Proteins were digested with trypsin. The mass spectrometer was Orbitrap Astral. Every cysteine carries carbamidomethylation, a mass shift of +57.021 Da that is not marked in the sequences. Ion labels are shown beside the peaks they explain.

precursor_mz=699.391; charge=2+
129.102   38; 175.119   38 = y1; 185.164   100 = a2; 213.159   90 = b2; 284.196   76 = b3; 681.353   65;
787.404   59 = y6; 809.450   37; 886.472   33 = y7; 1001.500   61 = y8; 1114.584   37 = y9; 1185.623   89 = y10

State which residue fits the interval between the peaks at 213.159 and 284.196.
The two peaks differ by 71.037; this matches alanine (A), residue mass 71.037.

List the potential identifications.
VIAIDVNEQQLR
Chance of being right: 99%

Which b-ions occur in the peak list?
b2 and b3.

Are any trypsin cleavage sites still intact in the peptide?
The peptide contains none.